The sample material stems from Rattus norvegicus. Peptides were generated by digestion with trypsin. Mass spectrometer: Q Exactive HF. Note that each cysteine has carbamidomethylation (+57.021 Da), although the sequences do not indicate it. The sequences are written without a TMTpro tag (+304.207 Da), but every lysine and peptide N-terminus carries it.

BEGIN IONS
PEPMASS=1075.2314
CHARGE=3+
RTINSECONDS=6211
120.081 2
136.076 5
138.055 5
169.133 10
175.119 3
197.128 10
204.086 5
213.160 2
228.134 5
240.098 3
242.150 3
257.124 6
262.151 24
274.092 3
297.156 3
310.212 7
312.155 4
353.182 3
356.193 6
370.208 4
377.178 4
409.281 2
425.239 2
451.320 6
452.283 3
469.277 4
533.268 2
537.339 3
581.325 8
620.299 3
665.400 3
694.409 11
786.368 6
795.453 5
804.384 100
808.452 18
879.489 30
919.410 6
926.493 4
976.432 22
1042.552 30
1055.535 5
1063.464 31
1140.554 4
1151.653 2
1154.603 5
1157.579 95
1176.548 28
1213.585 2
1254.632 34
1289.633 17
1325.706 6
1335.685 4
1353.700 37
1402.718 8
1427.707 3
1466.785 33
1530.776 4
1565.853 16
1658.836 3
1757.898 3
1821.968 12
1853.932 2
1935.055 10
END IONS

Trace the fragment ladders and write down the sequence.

Converting the precursor at m/z 1075.2314 (3+) to neutral mass gives 3222.672 Da.

The y ions, taken from the C-terminus, build up from water plus a proton (19.018):
y1 175.119: +156.101 = R
y2 262.151: +87.032 = S
y3 377.178: +115.027 = D
y? 533.268: +156.090 = a gap consistent with R, or G + V
y? 620.299: +87.031 = S
y? 804.384: +184.085 = a gap consistent with P + S
y? 919.410: +115.026 = D
y? 976.432: +57.022 = G
y? 1063.464: +87.032 = S
y? 1176.548: +113.084 = L/I
y? 1289.633: +113.085 = L/I
y? 1402.718: +113.085 = L/I
y? 1530.776: +128.058 = Q
y? 1658.836: +128.060 = Q
y? 1757.898: +99.062 = V
How far from the last y ion to MH+? 1465.78 = residues not identified by this step

Here is the b series, read from the N-terminus and starting from a proton (1.007):
b1 452.283: +451.276 = F with the terminal +304.21
b2 581.325: +129.042 = E
b3 694.409: +113.084 = L/I
b4 808.452: +114.043 = N
b5 879.489: +71.037 = A
b6 1042.552: +163.063 = Y
b7 1157.579: +115.027 = D
b8 1254.632: +97.053 = P
b9 1353.700: +99.068 = V
b10 1466.785: +113.085 = L/I
b11 1565.853: +99.068 = V
b13 1821.968: +256.115 = tentatively Q + Q
b14 1935.055: +113.087 = L/I

The steps fix FELNAYDPVLVQQLLLSGD[184.085]S[156.090]DSR, where a mass stands for residues that they leave open. I and L are not distinguished.

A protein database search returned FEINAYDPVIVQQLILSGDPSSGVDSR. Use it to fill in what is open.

PS weighs 184.085, for the gap of 184.085.
GV weighs 156.090, for the gap of 156.090.
Whole peptide: calculated 3222.673 Da, measured 3222.672.

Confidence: confident, 99%
Ion assignments: [(120.08, "immonium F"), (136.08, "immonium Y"), (169.13, "PV-CO internal"), (175.12, "y1"), (197.13, "PV internal"), (213.16, "VI internal"), (228.13, "IN internal"), (242.15, "QL internal"), (257.12, "QQ internal"), (262.15, "y2"), (310.21, "PVI internal"), (312.16, "DPV internal"), (356.19, "VQQ internal"), (370.21, "QQL internal"), (377.18, "y3"), (409.28, "PVIV internal"), (425.24, "DPVI internal"), (452.28, "b1"), (469.28, "IVQQ internal"), (533.27, "y5"), (537.34, "PVIVQ internal"), (581.33, "b2"), (620.30, "y6"), (665.40, "PVIVQQ internal"), (694.41, "b3"), (786.37, "y8-H2O"), (804.38, "y8"), (808.45, "b4"), (879.49, "b5"), (919.41, "y9"), (976.43, "y10"), (1042.55, "b6"), (1063.46, "y11"), (1140.55, "b7-NH3"), (1157.58, "b7"), (1176.55, "y12"), (1254.63, "b8"), (1289.63, "y13"), (1325.71, "a9"), (1335.69, "b9-H2O"), (1353.70, "b9"), (1402.72, "y14"), (1466.79, "b10"), (1530.78, "y15"), (1565.85, "b11"), (1658.84, "y16"), (1757.90, "y17"), (1821.97, "b13"), (1935.06, "b14")]